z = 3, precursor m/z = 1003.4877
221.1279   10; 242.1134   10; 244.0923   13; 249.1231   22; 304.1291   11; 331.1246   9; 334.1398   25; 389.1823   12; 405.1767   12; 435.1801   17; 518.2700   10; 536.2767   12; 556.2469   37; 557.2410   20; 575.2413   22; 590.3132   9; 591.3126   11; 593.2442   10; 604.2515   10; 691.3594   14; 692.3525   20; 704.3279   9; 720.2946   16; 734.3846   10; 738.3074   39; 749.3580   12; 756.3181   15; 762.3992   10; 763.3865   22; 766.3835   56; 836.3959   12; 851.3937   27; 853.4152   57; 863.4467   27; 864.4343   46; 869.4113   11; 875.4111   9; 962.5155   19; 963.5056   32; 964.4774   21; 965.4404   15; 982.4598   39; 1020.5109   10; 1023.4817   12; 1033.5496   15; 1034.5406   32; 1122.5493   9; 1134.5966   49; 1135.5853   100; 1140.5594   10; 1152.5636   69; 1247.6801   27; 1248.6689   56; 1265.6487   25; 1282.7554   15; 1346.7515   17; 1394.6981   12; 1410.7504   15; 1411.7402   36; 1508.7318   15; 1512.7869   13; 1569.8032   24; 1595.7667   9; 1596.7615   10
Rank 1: GEFTGTYITAVTATSNEIK(+42.01)ESPLHGTQN, 0.99
Modifications: acetylation on K19
Elemental formula: C130H202N34O48
Precursor mass error: +0.1 ppm
Explained intensity: 42%
Source protein: Avidin (AVD, P02701)
Position in protein: 51-78
Observed mass: 3007.441 Da
Termini: one end was not made by the enzyme
Residues whose order the peaks leave open: G1-F3, T4-Y7, T9-V11, T12-T14, P22-L23, H24-N28
Ion assignments:
1152.5636	y10
853.4152	y8
766.3835	y7
738.3074	b7-H2O
982.4598	y9
556.2469	y5
851.3937	b8-H2O
1265.6487	y11
334.1398	b3
575.2413	b6-H2O
249.1231	internal-FT
965.4404	y9-NH3
756.3181	b7
1508.7318	y13
244.0923	y2-NH3
1394.6981	y12
749.3580	y7-NH3
1023.4817	b10-H2O
836.3959	y8-NH3
869.4113	b8
221.1279	internal-FT-CO
1140.5594	b11
1596.7615	b16-H2O
1122.5493	b11-H2O
1595.7667	y14
331.1246	internal-SNE

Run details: Organism of origin: Drosophila melanogaster. Sample conditions: material: larval hemolymph; genotype: fat body Mgat2-V5-TurboID (Golgi-targeted); treatment: wing disc ablation. enzyme=trypsin. Setup: Q Exactive, HCD.